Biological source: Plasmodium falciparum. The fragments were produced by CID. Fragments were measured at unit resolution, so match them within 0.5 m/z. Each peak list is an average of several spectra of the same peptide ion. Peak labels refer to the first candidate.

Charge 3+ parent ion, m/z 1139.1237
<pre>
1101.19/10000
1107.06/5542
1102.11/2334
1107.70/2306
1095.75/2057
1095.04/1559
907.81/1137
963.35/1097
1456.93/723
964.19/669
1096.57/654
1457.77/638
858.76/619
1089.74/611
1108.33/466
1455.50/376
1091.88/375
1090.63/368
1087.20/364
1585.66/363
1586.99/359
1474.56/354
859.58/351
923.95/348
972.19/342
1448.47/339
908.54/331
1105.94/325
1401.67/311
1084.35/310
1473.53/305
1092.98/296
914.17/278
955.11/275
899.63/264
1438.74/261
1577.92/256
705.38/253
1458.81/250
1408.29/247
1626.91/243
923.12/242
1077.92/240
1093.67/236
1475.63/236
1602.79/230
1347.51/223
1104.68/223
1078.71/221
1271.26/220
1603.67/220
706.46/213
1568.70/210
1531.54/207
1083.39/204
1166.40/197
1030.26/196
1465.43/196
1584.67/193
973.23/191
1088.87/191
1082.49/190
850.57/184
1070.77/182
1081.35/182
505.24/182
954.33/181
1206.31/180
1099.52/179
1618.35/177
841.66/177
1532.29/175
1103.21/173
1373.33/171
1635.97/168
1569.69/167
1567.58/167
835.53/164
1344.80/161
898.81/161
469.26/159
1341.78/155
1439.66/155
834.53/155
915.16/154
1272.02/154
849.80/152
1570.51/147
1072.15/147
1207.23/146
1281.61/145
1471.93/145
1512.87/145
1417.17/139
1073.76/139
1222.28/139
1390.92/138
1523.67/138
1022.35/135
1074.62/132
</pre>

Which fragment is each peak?
  1101.19 y19-H3PO4 2+
  907.81 y15 2+
  963.35 y8
  964.19 y8 iso1
  972.19 y16 2+
  705.38 y6
  923.12 y16-H3PO4 2+
  1602.79 b13
  1603.67 b13 iso1

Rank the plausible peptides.
#1 EKNDQNEEEQNDEPTNKNS[Phospho]EEESIENDK [0.85]
#2 EKNDQNEEEQNDEPT[Phospho]NKNSEEESIENDK [0.10]

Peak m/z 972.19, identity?
The peak at m/z 972.19 is assigned to y16 2+, which represents the last 16 residues (EPTNKNSEEESIENDK), charge 2+.

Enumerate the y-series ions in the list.
y6, y8, y15 and y16.

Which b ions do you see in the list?
b13.

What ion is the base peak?
m/z 1101.19: y19-H3PO4 2+, the last 19 residues (QNDEPTNKNSEEESIENDK), charge 2+ after loss of phosphoric acid.